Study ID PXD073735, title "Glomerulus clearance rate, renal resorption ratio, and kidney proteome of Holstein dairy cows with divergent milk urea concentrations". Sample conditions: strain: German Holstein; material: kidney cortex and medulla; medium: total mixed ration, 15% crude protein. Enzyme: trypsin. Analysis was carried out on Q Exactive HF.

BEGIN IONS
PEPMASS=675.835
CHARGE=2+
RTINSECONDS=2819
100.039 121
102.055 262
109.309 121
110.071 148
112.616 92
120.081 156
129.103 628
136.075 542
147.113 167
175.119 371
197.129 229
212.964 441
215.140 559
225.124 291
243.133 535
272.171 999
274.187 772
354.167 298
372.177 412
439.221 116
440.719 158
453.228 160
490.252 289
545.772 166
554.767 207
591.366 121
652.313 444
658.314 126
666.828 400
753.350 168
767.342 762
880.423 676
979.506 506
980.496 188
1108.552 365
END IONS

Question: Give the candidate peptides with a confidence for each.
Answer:
1. ELEVLDNHEPR: 0.99

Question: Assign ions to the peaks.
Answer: 102.055 a1; 110.071 immonium H; 175.119 y1; 215.140 a2; 225.124 b2-H2O; 243.133 b2; 272.171 y2; 354.167 b3-H2O; 372.177 b3; 440.719 y7(2+); 453.228 b4-H2O; 490.252 y8(2+); 545.772 y9-H2O(2+); 554.767 y9(2+); 652.313 y5; 666.828 parent-H2O(2+); 767.342 y6; 880.423 y7; 979.506 y8; 1108.552 y9

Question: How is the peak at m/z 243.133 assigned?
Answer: The ion observed at m/z 243.133 is b2. It represents the first 2 residues (EL), charge 1+.

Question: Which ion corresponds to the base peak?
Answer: The identity of the m/z 272.171 peak is y2: the last 2 residues (PR), charge 1+.

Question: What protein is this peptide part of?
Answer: ACOT2 protein (ACOT2, A6QQA9), residues 148 to 158.